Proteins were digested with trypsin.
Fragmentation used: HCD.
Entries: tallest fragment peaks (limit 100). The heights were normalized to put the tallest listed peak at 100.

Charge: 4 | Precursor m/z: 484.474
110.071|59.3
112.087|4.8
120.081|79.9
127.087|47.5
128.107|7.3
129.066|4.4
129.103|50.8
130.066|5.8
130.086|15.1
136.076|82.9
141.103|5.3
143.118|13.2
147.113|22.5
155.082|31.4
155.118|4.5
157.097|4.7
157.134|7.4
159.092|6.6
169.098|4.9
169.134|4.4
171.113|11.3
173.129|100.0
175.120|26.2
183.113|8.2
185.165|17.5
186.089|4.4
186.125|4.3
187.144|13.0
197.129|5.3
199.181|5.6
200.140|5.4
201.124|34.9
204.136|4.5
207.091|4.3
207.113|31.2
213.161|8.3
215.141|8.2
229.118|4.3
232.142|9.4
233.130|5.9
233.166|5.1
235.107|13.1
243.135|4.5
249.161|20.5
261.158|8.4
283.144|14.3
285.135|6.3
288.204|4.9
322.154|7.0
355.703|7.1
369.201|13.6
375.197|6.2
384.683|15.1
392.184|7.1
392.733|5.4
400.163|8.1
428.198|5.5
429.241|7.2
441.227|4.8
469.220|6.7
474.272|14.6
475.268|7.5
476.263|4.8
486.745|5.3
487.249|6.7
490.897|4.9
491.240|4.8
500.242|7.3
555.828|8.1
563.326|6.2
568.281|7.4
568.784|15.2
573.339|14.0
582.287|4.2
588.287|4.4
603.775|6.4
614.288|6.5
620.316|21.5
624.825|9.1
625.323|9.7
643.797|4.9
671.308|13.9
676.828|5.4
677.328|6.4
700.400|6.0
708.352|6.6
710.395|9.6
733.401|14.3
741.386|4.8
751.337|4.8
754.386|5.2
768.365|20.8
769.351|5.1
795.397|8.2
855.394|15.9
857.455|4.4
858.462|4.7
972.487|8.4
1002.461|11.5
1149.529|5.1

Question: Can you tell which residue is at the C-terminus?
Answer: R (arginine).

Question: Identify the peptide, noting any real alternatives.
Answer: GPYFPSHFFSPGNMHGR
Reliability: 99%

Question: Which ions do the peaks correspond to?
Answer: H immonium = 110.071 | R-NH3 immonium = 112.087 | F immonium = 120.081 | a2 = 127.087 | Y immonium = 136.076 | b2 = 155.082 | y1 = 175.120 | y2 = 232.142 | int PSH = 322.154 | y3 = 369.201 | y7²⁺ = 384.683 | int PGNM = 400.163 | y8²⁺ = 428.198 | int FPSH = 469.220 | y13³⁺ = 490.897 | y4 = 500.242 | y5 = 614.288 | y11²⁺ = 643.797 | y6 = 671.308 | y7-NH3 = 751.337 | y7 = 768.365 | y8 = 855.394 | y9 = 1002.461 | y10 = 1149.529
Apparently also in the isolation window: TVLYDFHVVNGGK (3+), giving y1 = 147.113 | b2 = 201.124 | y2 = 204.136 | y3 = 261.158 | y4 = 375.197 | y5 = 474.272 | y6 = 573.339 | y7 = 710.395 | y9 = 972.487